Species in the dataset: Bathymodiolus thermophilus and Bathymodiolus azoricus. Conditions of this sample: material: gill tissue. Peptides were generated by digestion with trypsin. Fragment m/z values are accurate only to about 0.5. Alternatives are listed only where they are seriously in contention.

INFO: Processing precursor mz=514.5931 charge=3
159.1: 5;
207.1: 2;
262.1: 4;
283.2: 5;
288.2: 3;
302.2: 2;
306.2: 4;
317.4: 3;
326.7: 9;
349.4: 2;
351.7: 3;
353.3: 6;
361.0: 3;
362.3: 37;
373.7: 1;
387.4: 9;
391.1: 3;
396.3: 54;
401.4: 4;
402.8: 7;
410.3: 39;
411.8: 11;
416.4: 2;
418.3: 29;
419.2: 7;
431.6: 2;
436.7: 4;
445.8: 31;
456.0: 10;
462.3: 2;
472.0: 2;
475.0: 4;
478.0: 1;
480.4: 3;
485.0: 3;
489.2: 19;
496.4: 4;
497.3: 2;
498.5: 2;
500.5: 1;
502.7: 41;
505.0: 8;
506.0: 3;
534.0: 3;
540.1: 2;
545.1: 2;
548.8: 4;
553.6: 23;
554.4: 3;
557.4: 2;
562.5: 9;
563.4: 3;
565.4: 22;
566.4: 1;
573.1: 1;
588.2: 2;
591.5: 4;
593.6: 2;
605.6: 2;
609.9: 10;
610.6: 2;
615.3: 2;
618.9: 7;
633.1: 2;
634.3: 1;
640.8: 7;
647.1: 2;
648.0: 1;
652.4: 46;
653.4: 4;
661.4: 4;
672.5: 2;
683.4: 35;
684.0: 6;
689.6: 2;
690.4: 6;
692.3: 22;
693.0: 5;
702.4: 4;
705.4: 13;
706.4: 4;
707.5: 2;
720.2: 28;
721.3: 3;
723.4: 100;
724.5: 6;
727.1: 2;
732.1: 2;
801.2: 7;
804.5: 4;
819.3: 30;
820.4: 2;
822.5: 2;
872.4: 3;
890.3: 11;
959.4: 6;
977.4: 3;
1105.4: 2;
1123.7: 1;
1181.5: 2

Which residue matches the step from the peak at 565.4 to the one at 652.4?
Measured gap 87.0 versus residue mass 87.0: a match to serine (S).

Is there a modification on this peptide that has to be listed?
The answer is no.

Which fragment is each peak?
- 262.1: y2
- 418.3: y4
- 565.4: y5
- 652.4: y6
- 326.7: y6^2
- 723.4: y7
- 362.3: y7^2
- 822.5: y8
- 411.8: y8^2
- 505.0: y9^2
- 562.5: y10^2
- 618.9: y11^2
- 306.2: b3
- 720.2: b6
- 819.3: b7
- 410.3: b7^2
- 445.8: b8^2
- 977.4: b9
- 489.2: b9^2
- 591.5: b11^2
- 640.8: b12^2
- 705.4: y7-18
- 609.9: y11-18^2
- 683.4: y12-18^2
- 288.2: b3-18
- 702.4: b6-18
- 692.3: y12^2 or a6
- 566.4: y5 13C
- 653.4: y6 13C
- 721.3: b6 13C
- 724.5: y7 13C
- 820.4: b7 13C

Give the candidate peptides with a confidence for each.
ASFIDWVASFGVDK [almost certain, 99%]

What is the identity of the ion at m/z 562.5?
Peak m/z 562.5 -> y10^2: the last 10 residues (DWVASFGVDK), charge 2+.